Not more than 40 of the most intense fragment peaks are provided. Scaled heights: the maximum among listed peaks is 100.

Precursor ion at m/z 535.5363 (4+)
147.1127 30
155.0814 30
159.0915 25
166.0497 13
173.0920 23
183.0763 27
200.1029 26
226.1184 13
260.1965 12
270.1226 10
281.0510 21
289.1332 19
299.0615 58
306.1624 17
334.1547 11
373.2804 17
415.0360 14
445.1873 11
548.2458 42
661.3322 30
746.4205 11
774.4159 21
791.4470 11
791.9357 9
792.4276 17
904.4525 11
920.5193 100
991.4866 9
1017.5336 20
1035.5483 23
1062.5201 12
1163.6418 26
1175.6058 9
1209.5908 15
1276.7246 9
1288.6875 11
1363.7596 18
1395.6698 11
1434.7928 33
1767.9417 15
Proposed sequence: ATAQWFASIKDFREDLLK (prob. 0.99)
Molecular formula: C99H151N25O28; Share of listed intensity explained: 58%; Backbone bonds with an ion: 11 of 17; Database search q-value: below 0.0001; Order not shown by the fragments: A1-T2, A3-Q4, W5-F6, F12-D15
Explained peaks: 147.1127 (y1), 260.1965 (y2), 373.2804 (y3), 920.5193 (y7), 1035.5483 (y8), 1163.6418 (y9), 1276.7246 (y10), 1363.7596 (y11), 1434.7928 (y12), 1767.9417 (y14), 173.0920 (b2), 1017.5336 (y8-H2O), 155.0814 (b2-H2O), 226.1184 (b3-H2O), 200.1029 (internal-AQ), 306.1624 (internal-WF-CO), 334.1547 (internal-WF), 548.2458 (internal-DFRE), 159.0915 (imm(W))

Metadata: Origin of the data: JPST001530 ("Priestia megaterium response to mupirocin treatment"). Taxon: Priestia megaterium NBRC 15308 = ATCC 14581. The sample: strain: NBRC 15308 (ATCC 14581). The protease used was trypsin. Recorded on Q Exactive.